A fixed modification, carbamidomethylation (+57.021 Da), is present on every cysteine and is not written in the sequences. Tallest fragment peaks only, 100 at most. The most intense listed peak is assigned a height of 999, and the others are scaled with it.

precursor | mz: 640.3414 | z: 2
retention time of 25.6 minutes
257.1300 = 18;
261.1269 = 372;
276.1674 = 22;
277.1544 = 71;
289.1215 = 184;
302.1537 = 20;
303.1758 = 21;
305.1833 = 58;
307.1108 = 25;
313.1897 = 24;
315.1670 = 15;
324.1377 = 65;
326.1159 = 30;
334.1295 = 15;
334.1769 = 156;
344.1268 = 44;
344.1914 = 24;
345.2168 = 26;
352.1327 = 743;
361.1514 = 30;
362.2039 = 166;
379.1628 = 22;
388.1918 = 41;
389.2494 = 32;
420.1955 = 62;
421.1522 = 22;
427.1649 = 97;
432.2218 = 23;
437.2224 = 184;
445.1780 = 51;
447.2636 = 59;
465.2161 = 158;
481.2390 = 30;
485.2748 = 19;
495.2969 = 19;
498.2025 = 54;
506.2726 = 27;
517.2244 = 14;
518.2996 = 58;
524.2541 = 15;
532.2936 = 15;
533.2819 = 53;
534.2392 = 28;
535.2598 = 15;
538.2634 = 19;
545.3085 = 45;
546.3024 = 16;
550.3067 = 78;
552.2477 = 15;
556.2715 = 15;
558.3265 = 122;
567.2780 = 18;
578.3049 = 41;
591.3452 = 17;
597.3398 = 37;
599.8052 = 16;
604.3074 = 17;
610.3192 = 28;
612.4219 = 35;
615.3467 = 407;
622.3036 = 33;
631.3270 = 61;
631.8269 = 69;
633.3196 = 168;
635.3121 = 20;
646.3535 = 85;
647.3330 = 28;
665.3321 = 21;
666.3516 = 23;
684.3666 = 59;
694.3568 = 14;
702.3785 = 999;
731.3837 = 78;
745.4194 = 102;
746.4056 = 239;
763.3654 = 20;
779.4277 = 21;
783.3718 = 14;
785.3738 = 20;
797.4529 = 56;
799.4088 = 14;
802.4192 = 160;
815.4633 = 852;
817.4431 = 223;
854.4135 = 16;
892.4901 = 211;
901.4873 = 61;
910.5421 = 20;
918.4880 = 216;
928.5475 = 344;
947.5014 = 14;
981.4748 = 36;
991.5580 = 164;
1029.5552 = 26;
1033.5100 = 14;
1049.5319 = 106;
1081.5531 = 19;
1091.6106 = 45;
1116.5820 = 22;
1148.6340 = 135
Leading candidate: MGYLLSGPVGTGK, very high
Modifications: none; Elemental formula: C57H94N14O17S; Theoretical neutral mass: 1278.6642 Da; Error: +3.2 ppm; Bond coverage: 9 of 12; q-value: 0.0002; Protein match: Uncharacterized AAA domain-containing protein ycf46 (MXAN_5695, Q1D0J0); Position in protein: 327-339; Protein's organism: Myxococcus xanthus; Observed mass: 1278.668 Da; Specificity: one end was not made by the enzyme; Order not shown by the fragments: P8-V9, T11-K13
Matched peaks: y3 305.1833; y4 362.2039; y6 558.3265; y7 615.3467; y8 702.3785; y9 815.4633; y10 928.5475; y11 1091.6106; y12 1148.6340; b3 352.1327; b4 465.2161; b5 578.3049; b6 665.3321; y4-H2O 344.1914; y7-H2O 597.3398; y8-H2O 684.3666; y9-H2O 797.4529; y10-H2O 910.5421; a3 324.1377; a4 437.2224; a5 550.3067; p-NH3^2 631.8269; int. YL 277.1544; int. VGTG 315.1670; int. GYL 334.1769; int. GYLL 447.2636

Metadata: Taxonomy: Myxococcus xanthus DK 1622. Proteins were cut into peptides with trypsin. The instrument was Orbitrap Exploris 480, and the fragmentation method was HCD.